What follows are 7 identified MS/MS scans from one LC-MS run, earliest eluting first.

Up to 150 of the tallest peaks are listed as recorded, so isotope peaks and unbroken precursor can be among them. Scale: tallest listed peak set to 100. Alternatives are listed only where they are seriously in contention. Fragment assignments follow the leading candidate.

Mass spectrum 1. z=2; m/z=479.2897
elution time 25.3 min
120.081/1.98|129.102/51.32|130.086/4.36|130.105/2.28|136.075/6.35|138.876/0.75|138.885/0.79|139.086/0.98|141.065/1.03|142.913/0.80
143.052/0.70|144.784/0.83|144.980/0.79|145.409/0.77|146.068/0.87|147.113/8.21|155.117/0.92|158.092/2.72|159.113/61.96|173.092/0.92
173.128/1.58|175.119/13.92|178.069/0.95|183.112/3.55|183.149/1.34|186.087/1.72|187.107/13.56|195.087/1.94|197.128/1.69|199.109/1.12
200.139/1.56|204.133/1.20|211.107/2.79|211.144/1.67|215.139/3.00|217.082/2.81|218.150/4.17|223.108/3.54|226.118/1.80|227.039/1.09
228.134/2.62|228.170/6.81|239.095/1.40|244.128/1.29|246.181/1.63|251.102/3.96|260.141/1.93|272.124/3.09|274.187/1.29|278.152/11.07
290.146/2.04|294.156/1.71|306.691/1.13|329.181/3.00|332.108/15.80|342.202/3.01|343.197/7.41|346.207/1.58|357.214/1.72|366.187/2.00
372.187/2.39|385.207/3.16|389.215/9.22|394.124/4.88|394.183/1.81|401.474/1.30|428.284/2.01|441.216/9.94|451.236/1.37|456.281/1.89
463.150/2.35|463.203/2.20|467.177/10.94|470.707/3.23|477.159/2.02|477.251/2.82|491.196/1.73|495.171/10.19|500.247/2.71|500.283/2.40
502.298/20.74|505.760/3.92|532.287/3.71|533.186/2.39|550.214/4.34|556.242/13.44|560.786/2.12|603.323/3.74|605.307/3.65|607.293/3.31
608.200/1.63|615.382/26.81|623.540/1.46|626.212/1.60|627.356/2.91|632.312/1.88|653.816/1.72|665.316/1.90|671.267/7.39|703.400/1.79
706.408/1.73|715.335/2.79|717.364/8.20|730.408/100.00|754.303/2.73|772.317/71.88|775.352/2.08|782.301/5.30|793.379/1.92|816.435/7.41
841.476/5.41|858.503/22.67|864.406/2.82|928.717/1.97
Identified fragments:
175.119	y1+
290.146	y2+
389.215	y3+
502.298	y4+
615.382	y5+
730.408	y6+
858.503	y7+
228.170	b2+
343.197	b3+
456.281	b4+
158.092	y1-NH3+
372.187	y3-NH3+
841.476	y7-NH3+
211.144	b2-NH3+
428.284	a4+
342.202	internal DII
357.214	internal KDI
Best candidate: VKDIIVDR [0.99]
Mods: none | Backbone bonds with an ion: 7 of 7 | Organism: Staphylococcus aureus | Observed mass: 956.565 Da | Residues whose order the peaks leave open: none

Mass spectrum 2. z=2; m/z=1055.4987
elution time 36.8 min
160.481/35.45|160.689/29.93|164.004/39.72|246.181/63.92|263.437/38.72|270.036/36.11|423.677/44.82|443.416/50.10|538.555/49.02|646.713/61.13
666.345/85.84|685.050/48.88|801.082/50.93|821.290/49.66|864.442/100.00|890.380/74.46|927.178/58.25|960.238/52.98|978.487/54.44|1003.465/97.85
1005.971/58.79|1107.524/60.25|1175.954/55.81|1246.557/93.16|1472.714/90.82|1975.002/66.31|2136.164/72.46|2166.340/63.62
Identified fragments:
246.181	y2+
666.345	y5+
864.442	y7+
978.487	y8+
1107.524	y9+
1005.971	y18++
890.380	b9+
1003.465	b10+
1246.557	b12+
Best candidate: VTSGYMGGHIENPTYEQVK [0.90]
Mods: none | Backbone bonds with an ion: 7 of 18 | Organism: Staphylococcus aureus | Observed mass: 2108.983 Da | Residues whose order the peaks leave open: T2-H9, P13-T14, Y15-Q17, V18-K19

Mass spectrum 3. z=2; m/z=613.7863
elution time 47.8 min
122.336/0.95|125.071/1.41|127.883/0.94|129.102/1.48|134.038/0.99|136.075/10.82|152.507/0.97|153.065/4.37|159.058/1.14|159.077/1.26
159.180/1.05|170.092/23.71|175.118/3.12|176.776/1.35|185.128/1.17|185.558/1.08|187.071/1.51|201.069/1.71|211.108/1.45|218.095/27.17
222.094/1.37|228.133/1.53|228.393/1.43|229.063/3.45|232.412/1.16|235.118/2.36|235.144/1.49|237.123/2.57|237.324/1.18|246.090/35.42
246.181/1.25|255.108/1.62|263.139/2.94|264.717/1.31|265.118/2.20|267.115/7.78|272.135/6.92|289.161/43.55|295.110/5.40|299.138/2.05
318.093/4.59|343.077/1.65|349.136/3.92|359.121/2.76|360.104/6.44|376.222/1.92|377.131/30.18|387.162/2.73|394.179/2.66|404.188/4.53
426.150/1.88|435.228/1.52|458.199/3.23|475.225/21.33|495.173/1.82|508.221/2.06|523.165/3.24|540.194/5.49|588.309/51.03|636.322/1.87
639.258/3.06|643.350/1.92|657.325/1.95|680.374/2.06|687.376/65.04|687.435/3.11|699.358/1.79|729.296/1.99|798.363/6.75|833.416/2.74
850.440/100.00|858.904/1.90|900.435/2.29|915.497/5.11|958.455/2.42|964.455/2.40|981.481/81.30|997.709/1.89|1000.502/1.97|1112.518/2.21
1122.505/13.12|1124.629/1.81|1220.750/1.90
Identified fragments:
175.118	y1+
289.161	y2+
404.188	y3+
475.225	y4+
588.309	y5+
687.376	y6+
850.440	y7+
981.481	y8+
1112.518	y9+
246.090	b2+
377.131	b3+
540.194	b4+
639.258	b5+
272.135	y2-NH3+
387.162	y3-NH3+
458.199	y4-NH3+
833.416	y7-NH3+
964.455	y8-NH3+
229.063	b2-NH3+
359.121	b3-H2O+
360.104	b3-NH3+
523.165	b4-NH3+
218.095	a2+
349.136	a3+
159.077	internal AD-CO
185.128	internal LA
187.071	internal AD
235.144	internal YV-CO
263.139	internal YV
267.115	internal MY-CO
295.110	internal MY
376.222	internal YVL
394.179	internal MYV
426.150	internal MMY
136.075	imm(Y)
Best candidate: NMMYVLADNR [0.99]
Mods: none | Backbone bonds with an ion: 9 of 9 | Organism: Staphylococcus aureus | Observed mass: 1225.558 Da | Residues whose order the peaks leave open: none

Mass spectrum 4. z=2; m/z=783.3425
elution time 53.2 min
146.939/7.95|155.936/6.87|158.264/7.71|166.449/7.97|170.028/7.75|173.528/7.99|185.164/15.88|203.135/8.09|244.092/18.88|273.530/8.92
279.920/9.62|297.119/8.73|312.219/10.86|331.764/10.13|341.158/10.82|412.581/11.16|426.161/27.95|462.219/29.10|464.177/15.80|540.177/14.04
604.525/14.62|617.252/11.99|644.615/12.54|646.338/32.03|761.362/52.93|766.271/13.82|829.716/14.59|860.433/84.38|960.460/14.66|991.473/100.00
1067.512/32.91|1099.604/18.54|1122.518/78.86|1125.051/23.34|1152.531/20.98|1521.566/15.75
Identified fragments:
462.219	y4+
646.338	y6+
761.362	y7+
860.433	y8+
991.473	y9+
1122.518	y10+
297.119	b3-H2O+
426.161	b4-H2O+
244.092	internal NE
Best candidate: EANEMMVDALEDAK [0.90]
Mods: none | Backbone bonds with an ion: 6 of 13 | Organism: Staphylococcus aureus | Observed mass: 1564.670 Da | Residues whose order the peaks leave open: E1-E4, A9-L10, E11-K14

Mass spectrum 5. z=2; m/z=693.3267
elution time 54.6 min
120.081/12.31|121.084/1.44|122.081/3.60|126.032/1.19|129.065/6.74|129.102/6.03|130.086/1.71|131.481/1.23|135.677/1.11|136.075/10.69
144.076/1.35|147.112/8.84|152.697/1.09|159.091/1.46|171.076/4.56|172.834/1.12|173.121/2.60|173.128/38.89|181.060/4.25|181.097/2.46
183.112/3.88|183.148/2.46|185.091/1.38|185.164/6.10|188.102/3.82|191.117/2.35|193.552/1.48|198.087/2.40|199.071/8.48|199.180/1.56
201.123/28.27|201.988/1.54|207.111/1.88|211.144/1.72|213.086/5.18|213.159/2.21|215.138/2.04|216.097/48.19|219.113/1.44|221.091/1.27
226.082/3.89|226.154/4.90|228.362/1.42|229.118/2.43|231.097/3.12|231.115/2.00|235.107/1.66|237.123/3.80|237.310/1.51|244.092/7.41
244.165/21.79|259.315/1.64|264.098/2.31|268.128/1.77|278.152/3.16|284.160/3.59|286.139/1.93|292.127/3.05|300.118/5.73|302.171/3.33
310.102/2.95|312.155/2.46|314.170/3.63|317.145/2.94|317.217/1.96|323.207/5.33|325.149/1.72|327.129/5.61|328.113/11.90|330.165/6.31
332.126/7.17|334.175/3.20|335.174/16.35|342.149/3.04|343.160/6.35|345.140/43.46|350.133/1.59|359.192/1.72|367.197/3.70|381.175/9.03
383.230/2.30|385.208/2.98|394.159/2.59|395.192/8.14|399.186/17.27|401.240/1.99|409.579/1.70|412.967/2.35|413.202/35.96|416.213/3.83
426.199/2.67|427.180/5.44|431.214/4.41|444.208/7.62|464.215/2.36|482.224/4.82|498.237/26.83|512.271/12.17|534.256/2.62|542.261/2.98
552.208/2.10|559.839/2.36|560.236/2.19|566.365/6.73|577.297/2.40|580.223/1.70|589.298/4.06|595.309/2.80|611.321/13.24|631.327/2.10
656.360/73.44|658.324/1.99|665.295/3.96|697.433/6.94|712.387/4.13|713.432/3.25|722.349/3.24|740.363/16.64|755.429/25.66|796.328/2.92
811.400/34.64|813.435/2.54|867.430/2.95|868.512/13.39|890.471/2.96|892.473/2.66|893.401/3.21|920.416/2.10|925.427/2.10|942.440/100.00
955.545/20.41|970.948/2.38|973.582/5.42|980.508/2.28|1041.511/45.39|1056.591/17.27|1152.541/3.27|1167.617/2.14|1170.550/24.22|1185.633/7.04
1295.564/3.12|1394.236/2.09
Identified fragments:
147.112	y1+
278.152	y2+
335.174	y3+
498.237	y4+
611.321	y5+
740.363	y6+
811.400	y7+
942.440	y8+
1041.511	y9+
1170.550	y10+
216.097	b2+
345.140	b3+
444.208	b4+
129.102	y1-H2O+
130.086	y1-NH3+
722.349	y6-H2O+
1152.541	y10-H2O+
198.087	b2-H2O+
199.071	b2-NH3+
327.129	b3-H2O+
328.113	b3-NH3+
426.199	b4-H2O+
427.180	b4-NH3+
188.102	a2+
317.145	a3+
416.213	a4+
201.123	internal EV-CO
221.091	internal YG
226.082	internal NE-H2O
229.118	internal EV
231.115	internal VM
244.092	internal NE
314.170	internal AEI
325.149	internal NEV-H2O
332.126	internal MAE
334.175	internal IYG
343.160	internal NEV
136.075	imm(Y)
Best candidate: TNEVMAEIYGMK [0.99]
Mods: none | Backbone bonds with an ion: 10 of 11 | Organism: Staphylococcus aureus | Observed mass: 1384.639 Da | Residues whose order the peaks leave open: T1-N2

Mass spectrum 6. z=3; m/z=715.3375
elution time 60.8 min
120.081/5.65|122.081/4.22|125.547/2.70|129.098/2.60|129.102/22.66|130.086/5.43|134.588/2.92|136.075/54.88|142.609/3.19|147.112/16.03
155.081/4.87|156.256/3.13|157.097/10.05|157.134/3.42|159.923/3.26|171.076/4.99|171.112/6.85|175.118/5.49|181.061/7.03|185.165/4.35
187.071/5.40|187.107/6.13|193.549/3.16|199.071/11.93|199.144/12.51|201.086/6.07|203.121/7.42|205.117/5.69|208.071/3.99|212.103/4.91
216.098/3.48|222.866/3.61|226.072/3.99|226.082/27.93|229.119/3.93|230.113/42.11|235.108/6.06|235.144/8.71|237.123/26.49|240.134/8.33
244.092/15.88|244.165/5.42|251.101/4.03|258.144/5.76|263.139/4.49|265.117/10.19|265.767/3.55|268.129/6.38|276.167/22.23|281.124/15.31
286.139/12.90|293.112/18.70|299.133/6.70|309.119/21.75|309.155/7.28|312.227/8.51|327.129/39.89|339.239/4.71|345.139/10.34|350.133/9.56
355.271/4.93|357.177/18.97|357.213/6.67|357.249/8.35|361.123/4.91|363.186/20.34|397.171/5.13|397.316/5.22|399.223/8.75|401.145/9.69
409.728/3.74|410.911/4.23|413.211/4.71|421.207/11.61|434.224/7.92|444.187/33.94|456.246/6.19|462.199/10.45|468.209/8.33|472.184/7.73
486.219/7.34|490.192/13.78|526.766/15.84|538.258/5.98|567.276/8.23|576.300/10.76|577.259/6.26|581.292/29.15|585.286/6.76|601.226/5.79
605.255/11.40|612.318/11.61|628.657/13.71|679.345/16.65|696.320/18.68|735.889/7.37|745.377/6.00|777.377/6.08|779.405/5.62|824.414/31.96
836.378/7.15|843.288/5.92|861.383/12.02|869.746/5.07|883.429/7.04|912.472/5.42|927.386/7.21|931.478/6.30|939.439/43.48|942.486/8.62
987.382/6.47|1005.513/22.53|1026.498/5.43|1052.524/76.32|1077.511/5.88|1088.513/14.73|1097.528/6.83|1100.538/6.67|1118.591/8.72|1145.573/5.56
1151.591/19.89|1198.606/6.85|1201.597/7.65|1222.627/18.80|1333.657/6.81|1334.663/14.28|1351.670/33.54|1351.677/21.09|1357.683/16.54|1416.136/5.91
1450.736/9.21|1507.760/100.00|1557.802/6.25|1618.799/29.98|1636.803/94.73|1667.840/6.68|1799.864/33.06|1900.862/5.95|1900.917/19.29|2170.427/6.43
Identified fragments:
147.112	y1+
363.186	y3+
434.224	y4+
581.292	y5+
696.320	y6+
824.414	y7+
939.439	y8+
1052.524	y9+
526.766	y9++
1151.591	y10+
576.300	y10++
1222.627	y11+
1351.677	y12+
1450.736	y13+
1507.760	y14+
1636.803	y15+
1799.864	y16+
1900.917	y17+
244.092	b2+
345.139	b3+
129.102	y1-H2O+
130.086	y1-NH3+
258.144	y2-H2O+
1333.657	y12-H2O+
745.377	y14-H2O++
1618.799	y15-H2O+
226.082	b2-H2O+
327.129	b3-H2O+
490.192	b4-H2O+
216.098	a2+
157.097	internal GV
171.112	internal AV
187.071	internal EG
201.086	internal EA
229.119	internal VE
237.123	internal TY-CO
265.117	internal TY
268.129	internal EGV-H2O
286.139	internal EGV
293.112	internal YE
350.133	internal YEG
357.177	internal GVEA
357.213	internal IDK
399.223	internal VEAV
120.081	imm(F)
136.075	imm(Y)
Best candidate: ENTYEGVEAVIDKDFASEK [0.99]
Mods: none | Backbone bonds with an ion: 16 of 18 | Organism: Staphylococcus aureus | Observed mass: 2142.991 Da | Residues whose order the peaks leave open: E1-N2, S17-E18

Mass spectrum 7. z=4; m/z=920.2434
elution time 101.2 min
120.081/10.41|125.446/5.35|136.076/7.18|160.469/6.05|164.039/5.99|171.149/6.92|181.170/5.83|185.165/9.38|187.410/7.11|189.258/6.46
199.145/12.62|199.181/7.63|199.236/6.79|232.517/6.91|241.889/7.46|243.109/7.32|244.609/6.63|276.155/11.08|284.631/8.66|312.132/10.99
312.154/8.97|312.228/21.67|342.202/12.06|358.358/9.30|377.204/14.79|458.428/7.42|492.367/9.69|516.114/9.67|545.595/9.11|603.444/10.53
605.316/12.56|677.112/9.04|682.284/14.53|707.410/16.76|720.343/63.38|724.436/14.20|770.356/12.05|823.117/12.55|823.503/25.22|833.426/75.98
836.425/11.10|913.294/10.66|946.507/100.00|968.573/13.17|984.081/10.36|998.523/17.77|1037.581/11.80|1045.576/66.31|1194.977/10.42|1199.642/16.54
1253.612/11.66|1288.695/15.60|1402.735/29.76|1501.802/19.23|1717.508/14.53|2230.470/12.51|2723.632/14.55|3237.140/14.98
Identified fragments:
276.155	y2+
377.204	y3+
605.316	y5+
720.343	y6+
833.426	y7+
946.507	y8+
1045.576	y9+
1402.735	y12+
1501.802	y13+
199.145	b2+
312.228	b3+
724.436	b8+
823.503	b9+
1288.695	b14+
707.410	b8-NH3+
1199.642	b13-H2O+
171.149	a2+
243.109	internal NQ
342.202	internal ELV
120.081	imm(F)
136.076	imm(Y)
Best candidate: VVLIGNGAVGSSYAFSLVNQSIVDELVIIDLDTEK [0.90]
Mods: none | Backbone bonds with an ion: 14 of 34 | Organism: Staphylococcus aureus | Observed mass: 3676.944 Da | Residues whose order the peaks leave open: I4-A8, G10-A14, F15-I22, D24-L26, L31-D32, E34-K35

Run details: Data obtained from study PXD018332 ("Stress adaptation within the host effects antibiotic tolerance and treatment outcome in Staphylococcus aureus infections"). Organism: Staphylococcus aureus. The study asks how host-mediated stress (acidic pH, neutrophils, murine abscesses) and antibiotic treatment promote antibiotic-tolerant persisters in Staphylococcus aureus. Proteomics of insoluble protein fractions was used to link protein aggregation with dormancy and regrowth. Insoluble protein fraction digested with trypsin by microwave-assisted digestion (60°C, 30 min), dried, dissolved in 0.1% formic acid; nanoAcquity UPLC coupled to Q Exactive, HCD fragmentation. Sample details: extract: insoluble protein fraction, trypsin digest. The sample was digested using trypsin. Data acquired on Q Exactive.